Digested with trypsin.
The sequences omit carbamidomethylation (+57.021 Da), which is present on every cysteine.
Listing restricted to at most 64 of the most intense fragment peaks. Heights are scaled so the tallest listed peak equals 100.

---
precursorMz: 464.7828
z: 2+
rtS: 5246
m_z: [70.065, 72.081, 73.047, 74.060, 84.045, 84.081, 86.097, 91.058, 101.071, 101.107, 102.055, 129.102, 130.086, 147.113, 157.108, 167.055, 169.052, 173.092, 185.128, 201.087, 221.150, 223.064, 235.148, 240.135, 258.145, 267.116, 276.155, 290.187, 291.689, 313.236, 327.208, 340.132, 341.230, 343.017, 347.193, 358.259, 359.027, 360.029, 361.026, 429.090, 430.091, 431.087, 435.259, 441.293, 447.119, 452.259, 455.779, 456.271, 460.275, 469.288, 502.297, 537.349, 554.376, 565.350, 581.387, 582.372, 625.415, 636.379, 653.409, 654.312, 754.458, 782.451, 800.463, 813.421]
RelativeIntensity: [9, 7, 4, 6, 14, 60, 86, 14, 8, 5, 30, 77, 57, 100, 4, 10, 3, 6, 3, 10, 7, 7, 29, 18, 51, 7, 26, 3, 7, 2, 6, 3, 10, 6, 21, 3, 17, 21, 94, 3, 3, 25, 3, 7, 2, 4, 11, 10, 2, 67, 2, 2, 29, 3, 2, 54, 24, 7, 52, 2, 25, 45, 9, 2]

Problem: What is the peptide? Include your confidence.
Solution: RAIQIAEK
Match probability: 99%

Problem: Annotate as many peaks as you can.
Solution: 84.05 is imm(E-H2O) | 84.08 is imm(K-NH3) | 86.10 is imm(L/I) | 101.07 is imm(Q) | 101.11 is imm(K) | 102.06 is imm(E) | 129.10 is y1-H2O | 130.09 is y1-NH3 | 147.11 is y1 | 173.09 is internal AE-CO | 185.13 is internal AI | 201.09 is internal AE | 235.15 is b4++ | 258.15 is y2-H2O | 276.16 is y2 | 291.69 is b5++ | 313.24 is a3 | 327.21 is b6++ | 341.23 is b3 | 347.19 is y3 | 441.29 is a4 | 452.26 is b4-NH3 | 455.78 is precursor-H2O++ | 456.27 is precursor-NH3++ | 460.28 is y4 | 469.29 is b4 | 554.38 is a5 | 565.35 is b5-NH3 | 582.37 is b5 | 625.42 is a6 | 636.38 is b6-NH3 | 653.41 is b6 | 754.46 is a7 | 782.45 is b7